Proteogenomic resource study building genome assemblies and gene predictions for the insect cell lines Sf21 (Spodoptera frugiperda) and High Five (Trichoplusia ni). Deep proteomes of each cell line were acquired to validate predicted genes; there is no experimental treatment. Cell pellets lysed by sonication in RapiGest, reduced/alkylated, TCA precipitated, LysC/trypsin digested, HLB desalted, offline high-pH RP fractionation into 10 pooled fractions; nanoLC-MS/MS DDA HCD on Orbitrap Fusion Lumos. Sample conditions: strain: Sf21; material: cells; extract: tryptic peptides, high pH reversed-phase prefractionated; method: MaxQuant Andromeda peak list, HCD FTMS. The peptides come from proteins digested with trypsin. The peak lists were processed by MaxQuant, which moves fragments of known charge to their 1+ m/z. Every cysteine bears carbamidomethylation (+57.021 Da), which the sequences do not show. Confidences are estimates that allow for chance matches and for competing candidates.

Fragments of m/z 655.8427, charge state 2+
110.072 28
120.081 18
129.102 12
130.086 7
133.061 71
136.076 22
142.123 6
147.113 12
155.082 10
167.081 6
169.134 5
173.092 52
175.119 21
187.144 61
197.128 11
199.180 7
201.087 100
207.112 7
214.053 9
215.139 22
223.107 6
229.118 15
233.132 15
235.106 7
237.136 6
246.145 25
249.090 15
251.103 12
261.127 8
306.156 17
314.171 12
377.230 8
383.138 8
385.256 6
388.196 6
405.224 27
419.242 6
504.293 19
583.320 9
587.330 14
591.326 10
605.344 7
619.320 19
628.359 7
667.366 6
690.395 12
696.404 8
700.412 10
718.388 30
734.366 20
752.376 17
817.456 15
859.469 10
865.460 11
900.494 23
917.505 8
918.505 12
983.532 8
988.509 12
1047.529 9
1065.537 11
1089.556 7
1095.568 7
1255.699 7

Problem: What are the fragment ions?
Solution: y1 133.061; y2 246.145; b2 201.087; b3 314.171; b6 619.320; b7 718.388; b8 817.456; b9 918.505; b10 1065.537; y2-NH3 229.118; b9-H2O 900.494; b10-H2O 1047.529; a2 173.092; a6 591.326; a7 690.395; internal M[Oxidation]L-CO 233.132; internal HV 237.136; internal TM[Oxidation] 249.090; internal M[Oxidation]L 261.127; internal PAH 306.156; internal PAHV 405.224; internal LPAH 419.242; internal PAHVV 504.293; internal PAHVVT 605.344; imm. H 110.072

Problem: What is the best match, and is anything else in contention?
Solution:
#1 AELPAHVVTM[Oxidation]LN, almost certain, 99%

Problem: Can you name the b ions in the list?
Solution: b2, b3, b6, b7, b8, b9 and b10.